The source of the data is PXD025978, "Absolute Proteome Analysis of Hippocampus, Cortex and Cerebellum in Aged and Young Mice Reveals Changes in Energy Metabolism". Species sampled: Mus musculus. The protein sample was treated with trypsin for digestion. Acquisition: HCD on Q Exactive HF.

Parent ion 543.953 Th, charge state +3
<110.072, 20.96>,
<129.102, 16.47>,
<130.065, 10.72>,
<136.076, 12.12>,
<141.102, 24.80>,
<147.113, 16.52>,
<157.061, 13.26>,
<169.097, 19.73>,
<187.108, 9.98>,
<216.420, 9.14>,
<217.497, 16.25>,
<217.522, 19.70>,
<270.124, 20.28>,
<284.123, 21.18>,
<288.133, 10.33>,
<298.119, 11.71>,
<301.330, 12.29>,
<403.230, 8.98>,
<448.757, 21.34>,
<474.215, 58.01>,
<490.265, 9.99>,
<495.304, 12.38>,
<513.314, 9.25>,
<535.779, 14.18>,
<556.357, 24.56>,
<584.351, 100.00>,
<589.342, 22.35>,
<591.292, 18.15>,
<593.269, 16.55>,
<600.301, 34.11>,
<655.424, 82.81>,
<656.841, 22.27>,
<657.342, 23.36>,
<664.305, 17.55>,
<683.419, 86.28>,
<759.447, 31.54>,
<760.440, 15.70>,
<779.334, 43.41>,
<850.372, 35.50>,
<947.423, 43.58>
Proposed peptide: RVGLSAVPADACSGAQK
Conf.: 99%
PTMs: none | Formula: C67H116N22O23S | Monoisotopic mass: 1628.8304 Da | Explained intensity: 65% | Protein match: N-acylneuraminate cytidylyltransferase (Cmas, Q99KK2) | Protein positions: 381-397 | Residues whose order the peaks leave open: R1-S5, G14-Q16
Fragment matches:
ion	m/z
y1+	147.113
y4+	403.230
y5+	490.265
y6+	593.269
y7+	664.305
y8+	779.334
y9+	850.372
y10+	947.423
y10++	474.215
b5+	513.314
b6+	584.351
b7+	683.419
y1-H2O+	129.102
y6-H2O++	288.133
b5-H2O+	495.304
a6+	556.357
a7+	655.424
internal PA-CO	141.102
internal PA	169.097
internal PAD	284.123